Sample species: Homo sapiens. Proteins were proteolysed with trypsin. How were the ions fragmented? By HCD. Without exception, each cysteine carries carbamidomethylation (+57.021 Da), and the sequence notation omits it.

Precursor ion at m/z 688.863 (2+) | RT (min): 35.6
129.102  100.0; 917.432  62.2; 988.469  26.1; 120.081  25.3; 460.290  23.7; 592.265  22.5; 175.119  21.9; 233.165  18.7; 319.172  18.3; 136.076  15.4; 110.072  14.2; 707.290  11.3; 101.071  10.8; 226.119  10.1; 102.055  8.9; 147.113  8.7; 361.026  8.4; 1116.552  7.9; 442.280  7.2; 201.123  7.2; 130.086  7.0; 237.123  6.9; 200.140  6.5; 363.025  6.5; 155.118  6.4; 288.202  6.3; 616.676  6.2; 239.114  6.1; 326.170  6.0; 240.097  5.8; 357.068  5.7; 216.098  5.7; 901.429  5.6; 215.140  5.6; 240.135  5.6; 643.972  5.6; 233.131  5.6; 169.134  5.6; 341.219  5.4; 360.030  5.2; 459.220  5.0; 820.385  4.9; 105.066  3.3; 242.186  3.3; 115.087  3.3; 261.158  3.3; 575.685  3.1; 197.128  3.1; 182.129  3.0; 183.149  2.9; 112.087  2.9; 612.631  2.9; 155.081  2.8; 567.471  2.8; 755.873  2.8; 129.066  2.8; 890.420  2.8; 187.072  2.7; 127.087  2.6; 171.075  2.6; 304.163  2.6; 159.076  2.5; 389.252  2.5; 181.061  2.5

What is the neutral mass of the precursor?
In daltons, 1375.711, from (m/z − 1.00728) × 2.

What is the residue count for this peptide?
13 residues.

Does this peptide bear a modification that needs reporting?
No modification to report.

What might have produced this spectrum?
FLKAPLDASDSGR, very high

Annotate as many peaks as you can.
immonium R-NH3 at 112.087, immonium F at 120.081, internal AS at 159.076, y1 at 175.119, internal DA at 187.072, internal KA at 200.140, a2 at 233.165, internal LK at 242.186, b2 at 261.158, y3 at 319.172, internal PLD at 326.170, b3 at 389.252, b4-H2O at 442.280, y9++ at 459.220, b4 at 460.290, y6 at 592.265, y7 at 707.290, y8 at 820.385, y9 at 917.432, y10 at 988.469, y11 at 1116.552

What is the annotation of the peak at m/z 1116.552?
mz=1116.552; ion=y11; description=the last 11 residues (KAPLDASDSGR), charge 1+

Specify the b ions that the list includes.
b2, b3 and b4.